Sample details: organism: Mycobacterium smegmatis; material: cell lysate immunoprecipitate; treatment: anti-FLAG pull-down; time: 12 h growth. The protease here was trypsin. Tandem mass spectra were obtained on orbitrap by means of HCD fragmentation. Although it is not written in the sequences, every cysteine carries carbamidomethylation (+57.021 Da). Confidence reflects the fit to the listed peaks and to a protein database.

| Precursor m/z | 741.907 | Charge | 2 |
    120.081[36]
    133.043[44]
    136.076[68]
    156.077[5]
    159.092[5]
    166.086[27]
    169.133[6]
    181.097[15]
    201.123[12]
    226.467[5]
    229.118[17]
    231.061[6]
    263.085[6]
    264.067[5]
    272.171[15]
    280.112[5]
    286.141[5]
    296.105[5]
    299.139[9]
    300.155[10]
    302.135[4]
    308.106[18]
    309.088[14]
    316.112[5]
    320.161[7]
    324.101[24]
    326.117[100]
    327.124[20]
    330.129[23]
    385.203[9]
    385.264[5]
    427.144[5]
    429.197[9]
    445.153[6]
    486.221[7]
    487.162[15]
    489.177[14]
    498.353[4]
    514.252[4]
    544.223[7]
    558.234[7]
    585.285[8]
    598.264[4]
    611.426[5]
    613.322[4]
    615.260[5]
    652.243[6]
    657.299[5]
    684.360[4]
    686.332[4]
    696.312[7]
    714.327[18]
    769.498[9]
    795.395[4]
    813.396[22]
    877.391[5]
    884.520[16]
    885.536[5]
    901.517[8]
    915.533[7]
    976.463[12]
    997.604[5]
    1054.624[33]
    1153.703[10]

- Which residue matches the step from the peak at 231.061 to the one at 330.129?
  The gap equals 99.068 and corresponds to valine (V), which has a residue mass of 99.068.

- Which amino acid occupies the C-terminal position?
  R = arginine.

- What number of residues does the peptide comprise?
  Peptide length = 14 residues.

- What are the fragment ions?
  y2 (272.171) | y5 (611.426) | y7 (769.498) | y8 (884.520) | y9 (997.604) | y10 (1054.624) | y11 (1153.703) | b2 (231.061) | b3 (330.129) | b4 (429.197) | b5 (486.221) | b7 (714.327) | b7-H2O (696.312) | a3 (302.135) | a7 (686.332) | int(GLD) (286.141)

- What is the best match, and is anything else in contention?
  DDVVGLDSAIILPR
How sure: fairly confident, 90%
Alternative assignments: none

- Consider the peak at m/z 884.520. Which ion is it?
  m/z 884.520 corresponds to y8, i.e. the last 8 residues (DSAIILPR), charge 1+.

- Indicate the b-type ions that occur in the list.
  b2, b3, b4, b5 and b7.

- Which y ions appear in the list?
  y2, y5, y7, y8, y9, y10 and y11.